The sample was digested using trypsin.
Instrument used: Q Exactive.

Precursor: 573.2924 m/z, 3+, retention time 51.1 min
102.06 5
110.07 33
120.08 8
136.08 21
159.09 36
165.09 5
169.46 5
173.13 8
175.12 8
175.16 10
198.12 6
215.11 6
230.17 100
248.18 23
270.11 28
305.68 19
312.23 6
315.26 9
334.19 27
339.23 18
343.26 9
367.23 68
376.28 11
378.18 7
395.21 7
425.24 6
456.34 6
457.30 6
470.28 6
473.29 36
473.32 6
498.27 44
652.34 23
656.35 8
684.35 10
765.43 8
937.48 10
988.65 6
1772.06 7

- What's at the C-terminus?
  Arginine (R)

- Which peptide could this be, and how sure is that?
  (tmt)-HMWPGDLSAVYGR - 99%

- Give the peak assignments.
  175.12 = y1, 395.21 = y3, 652.34 = y6, 765.43 = y7, 937.48 = y9, 367.23 = b1, 498.27 = b2, 684.35 = b3, 215.11 = y2-NH3, 378.18 = y3-NH3, 339.23 = a1, 470.28 = a2, 656.35 = a3, 270.11 = internal PGD, 110.07 = immonium H, 136.08 = immonium Y, 159.09 = immonium W, 230.17 = cleaved tag